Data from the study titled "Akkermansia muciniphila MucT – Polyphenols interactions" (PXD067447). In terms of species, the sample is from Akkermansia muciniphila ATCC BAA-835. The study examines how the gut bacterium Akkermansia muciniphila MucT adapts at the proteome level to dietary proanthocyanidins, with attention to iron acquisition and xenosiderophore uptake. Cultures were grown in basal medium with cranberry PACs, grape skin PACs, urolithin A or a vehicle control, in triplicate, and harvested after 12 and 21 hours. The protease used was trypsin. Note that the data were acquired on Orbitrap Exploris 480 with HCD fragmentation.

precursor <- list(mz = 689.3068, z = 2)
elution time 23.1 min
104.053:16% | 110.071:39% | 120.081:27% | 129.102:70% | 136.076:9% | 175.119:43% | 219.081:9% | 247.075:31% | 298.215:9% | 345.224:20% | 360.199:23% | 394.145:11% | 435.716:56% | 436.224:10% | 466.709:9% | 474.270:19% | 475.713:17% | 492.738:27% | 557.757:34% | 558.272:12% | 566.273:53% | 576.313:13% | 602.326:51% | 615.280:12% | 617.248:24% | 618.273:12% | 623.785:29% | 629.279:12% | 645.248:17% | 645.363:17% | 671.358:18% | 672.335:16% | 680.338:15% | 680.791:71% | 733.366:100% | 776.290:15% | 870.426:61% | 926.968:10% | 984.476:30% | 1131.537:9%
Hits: {"MDFNHMQEAVR": 0.99}
Modifications: none
Elemental formula: C57H88N18O18S2
Theoretical neutral mass: 1376.5965 Da
Precursor mass error: +1.8 ppm
Cleavages seen: 9 of 10
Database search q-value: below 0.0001
From protein: cysteine-S-conjugate beta-lyase (Amuc_2102, B2UPN3)
Residues: 149-159
Species: Akkermansia muciniphila
Order not shown by the fragments: A9-V10
Assigned peaks:
104.053:16% "imm. M" | 110.071:39% "imm. H" | 120.081:27% "imm. F" | 129.102:70% "unassigned" | 136.076:9% "unassigned" | 175.119:43% "y_1" | 219.081:9% "a_2" | 247.075:31% "b_2" | 298.215:9% "unassigned" | 345.224:20% "y_3" | 360.199:23% "unassigned" | 394.145:11% "b_3" | 435.716:56% "y_7(2+)" | 436.224:10% "unassigned" | 466.709:9% "unassigned" | 474.270:19% "y_4" | 475.713:17% "unassigned" | 492.738:27% "y_8(2+)" | 557.757:34% "y_9-17(2+)" | 558.272:12% "unassigned" | 566.273:53% "y_9(2+)" | 576.313:13% "unassigned" | 602.326:51% "y_5" | 615.280:12% "y_10-17(2+)" | 617.248:24% "a_5" | 618.273:12% "unassigned" | 623.785:29% "y_10(2+)" | 629.279:12% "unassigned" | 645.248:17% "b_5" | 645.363:17% "unassigned" | 671.358:18% "unassigned" | 672.335:16% "unassigned" | 680.338:15% "unassigned" | 680.791:71% "precursor-17(2+)" | 733.366:100% "y_6" | 776.290:15% "b_6" | 870.426:61% "y_7" | 926.968:10% "unassigned" | 984.476:30% "y_8" | 1131.537:9% "y_9"